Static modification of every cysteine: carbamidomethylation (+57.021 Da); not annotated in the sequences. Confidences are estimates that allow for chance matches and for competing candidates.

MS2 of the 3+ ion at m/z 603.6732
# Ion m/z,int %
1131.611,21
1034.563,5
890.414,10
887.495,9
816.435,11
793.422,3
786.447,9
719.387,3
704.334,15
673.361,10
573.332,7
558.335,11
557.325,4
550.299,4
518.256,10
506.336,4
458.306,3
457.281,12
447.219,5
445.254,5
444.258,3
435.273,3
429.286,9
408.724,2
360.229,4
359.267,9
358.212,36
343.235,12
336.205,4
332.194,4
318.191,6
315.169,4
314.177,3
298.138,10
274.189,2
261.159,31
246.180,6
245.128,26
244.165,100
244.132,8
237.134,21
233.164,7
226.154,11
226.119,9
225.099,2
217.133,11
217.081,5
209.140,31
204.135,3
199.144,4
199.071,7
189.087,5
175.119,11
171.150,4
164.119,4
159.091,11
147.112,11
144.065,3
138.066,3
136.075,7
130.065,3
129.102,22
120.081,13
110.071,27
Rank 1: HVVVDKPFTLDLAQAR - 99%
Mods: none; Explained intensity: 28%; Bond coverage: 12 of 15; Measured neutral mass: 1807.998 Da
Ion assignments:
110.071,immonium H
120.081,immonium F
175.119,y1
209.140,a2
237.134,b2
318.191,b3-H2O
336.205,b3
435.273,b4
445.254,y4
550.299,b5
558.335,y5
673.361,y6
786.447,y7
887.495,y8
1034.563,y9
1131.611,y10

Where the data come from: Protease for the digest: trypsin. Fragmentation: HCD; instrument: Q Exactive.